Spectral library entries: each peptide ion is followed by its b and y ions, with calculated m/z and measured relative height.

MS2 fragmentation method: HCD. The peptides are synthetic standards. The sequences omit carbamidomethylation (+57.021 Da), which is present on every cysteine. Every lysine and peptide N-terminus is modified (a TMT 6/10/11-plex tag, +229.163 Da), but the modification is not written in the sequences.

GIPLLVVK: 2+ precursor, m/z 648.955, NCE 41
287.192	999 b1+
344.252	40 y4++
376.276	549 y1+
400.276	919 b2+
475.344	470 y2+
497.328	50 b3+
574.413	330 y3+
610.413	290 b4+
687.497	250 y4+
723.497	310 b5+
800.581	80 y5+
822.565	180 b6+
897.633	679 y6+
921.633	70 b7+
1010.718	10 y7+

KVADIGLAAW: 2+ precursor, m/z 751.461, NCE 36
205.097	200 y1+
276.134	90 y2+
493.326	130 b5++
521.837	999 b6++
578.379	669 b7++
587.428	120 b1+
613.897	480 b8++
649.416	90 b9++
686.497	40 b2+
757.534	30 b3+
872.561	220 b4+
985.645	50 b5+
1042.666	170 b6+
1155.750	70 b7+
1226.787	50 b8+
1297.824	20 b9+

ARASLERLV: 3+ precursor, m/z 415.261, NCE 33
118.086	280 y1+
229.158	480 b2++
231.170	120 y2+
264.676	140 b3++
301.207	180 b1+
308.192	120 b4++
315.203	80 y5++
364.734	320 b5++
387.271	220 y3+
429.256	759 b6++
516.314	999 y4+
629.398	500 y5+
716.430	440 y6+
787.467	300 y7+

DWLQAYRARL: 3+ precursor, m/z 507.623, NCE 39
132.102	30 y1+
288.203	20 y2+
339.706	20 y5++
345.197	639 b1+
359.240	110 y3+
375.224	30 y6++
439.254	100 y7++
495.796	50 y8++
531.276	999 b2+
581.814	60 b7++
588.835	330 y9++
644.361	430 b3+
678.405	20 y5+
749.442	20 y6+
772.419	120 b4+
843.456	220 b5+
877.500	20 y7+

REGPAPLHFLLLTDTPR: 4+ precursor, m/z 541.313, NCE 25
272.172	20 y2+
295.151	20 y5++
351.693	30 y6++
363.212	460 b8+++
373.219	150 y3+
408.235	20 y7++
412.235	899 b9+++
449.929	999 b10+++
464.777	10 y8++
475.785	200 b7++
487.624	829 b11+++
488.246	70 y4+
525.319	200 b12+++
538.311	20 y9++
544.314	589 b8++
559.001	60 b13+++
589.294	529 y5+
597.344	110 b14+++
617.848	170 b9++
631.026	10 b15+++
674.390	150 b10++
702.378	480 y6+
730.932	140 b11++
787.474	20 b12++
815.462	450 y7+
928.546	160 y8+
1075.615	40 y9+

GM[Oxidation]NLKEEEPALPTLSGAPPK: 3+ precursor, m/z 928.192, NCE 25
285.694	60 y3++
376.276	70 y1+
473.328	40 y2+
509.810	10 b5++
548.832	150 y9++
570.381	719 y3+
574.331	30 b6++
605.374	30 y10++
638.852	60 b7++
641.418	60 y4+
689.419	70 y12++
698.440	140 y5+
703.374	250 b8++
751.900	20 b9++
785.472	210 y6+
787.418	140 b10++
843.960	999 b11++
892.487	360 b12++
898.556	60 y7+
943.011	80 b13++
999.553	200 b14++
1043.069	150 b15++
1061.612	10 y16++
1071.579	90 b16++
1096.656	539 y9+
1107.098	629 b17++
1209.740	30 y10+
1377.830	70 y12+
1405.740	50 b8+
1506.873	10 y13+
1573.830	10 b10+
1686.914	60 b11+